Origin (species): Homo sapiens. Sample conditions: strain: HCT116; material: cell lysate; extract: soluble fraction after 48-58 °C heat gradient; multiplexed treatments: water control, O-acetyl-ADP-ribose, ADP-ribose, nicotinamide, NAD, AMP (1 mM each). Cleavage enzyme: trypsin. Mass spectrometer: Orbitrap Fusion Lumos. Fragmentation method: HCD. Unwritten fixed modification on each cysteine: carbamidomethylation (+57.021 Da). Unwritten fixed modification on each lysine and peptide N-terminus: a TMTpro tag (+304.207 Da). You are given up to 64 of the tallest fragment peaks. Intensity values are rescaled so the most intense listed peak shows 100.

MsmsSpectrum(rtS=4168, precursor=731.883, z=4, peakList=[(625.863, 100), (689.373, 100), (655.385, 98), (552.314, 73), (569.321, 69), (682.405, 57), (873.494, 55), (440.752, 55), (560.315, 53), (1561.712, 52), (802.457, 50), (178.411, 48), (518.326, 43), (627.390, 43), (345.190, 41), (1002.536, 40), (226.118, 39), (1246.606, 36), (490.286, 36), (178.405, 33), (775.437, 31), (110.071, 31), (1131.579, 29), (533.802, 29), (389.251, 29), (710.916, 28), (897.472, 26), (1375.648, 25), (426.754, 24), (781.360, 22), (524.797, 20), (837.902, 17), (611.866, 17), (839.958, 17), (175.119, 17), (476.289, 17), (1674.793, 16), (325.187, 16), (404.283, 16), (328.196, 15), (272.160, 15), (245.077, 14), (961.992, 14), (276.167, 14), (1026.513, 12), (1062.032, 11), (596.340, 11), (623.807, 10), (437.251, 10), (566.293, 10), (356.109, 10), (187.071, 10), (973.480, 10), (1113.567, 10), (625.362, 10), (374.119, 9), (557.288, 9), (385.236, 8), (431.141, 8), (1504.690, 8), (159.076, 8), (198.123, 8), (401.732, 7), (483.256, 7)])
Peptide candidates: {"VNHPQVSALLGEEDEEALHYLTR": "99%"}
Formula: C122[13C]7H203N33[15N]2O42; Calculated mass: 2923.5000 Da; Matched intensity: 91%; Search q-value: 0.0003; Protein: Protein SET (SET, Q01105); Observed mass: 2923.503 Da
Labelled peaks: 110.071 [imm. H], 159.076 [SA internal], 175.119 [y_1], 187.071 [GE internal], 198.123 [PQ-CO internal], 226.118 [PQ internal], 245.077 [ED internal], 272.160 [SAL internal], 276.167 [y_2], 325.187 [PQV internal], 328.196 [b_3++], 345.190 [y_5++], 356.109 [EED-H2O internal], 374.119 [EED internal], 389.251 [y_3], 401.732 [y_6++], 404.283 [b_1], 431.141 [GEED internal], 437.251 [y_7++], 440.752 [b_5++], 483.256 [PQVSA internal], 490.286 [b_6++], 518.326 [b_2], 524.797 [b_7-H2O++], 533.802 [b_7++], 552.314 [y_4], 557.288 [y_9-H2O++], 560.315 [b_8-H2O++], 566.293 [y_9++], 569.321 [b_8++], 596.340 [PQVSAL internal], 623.807 [y_10++], 625.863 [b_9++], 627.390 [a_3], 655.385 [b_3], 682.405 [b_10++], 689.373 [y_5], 710.916 [b_11++], 775.437 [b_12++], 781.360 [y_13++], 802.457 [y_6], 837.902 [y_14++], 839.958 [b_13++], 873.494 [y_7], 897.472 [b_14++], 961.992 [b_15++], 973.480 [y_17++], 1002.536 [y_8], 1026.513 [b_16++], 1062.032 [b_17++], 1113.567 [y_9-H2O], 1131.579 [y_9], 1246.606 [y_10], 1375.648 [y_11], 1504.690 [y_12], 1561.712 [y_13], 1674.793 [y_14]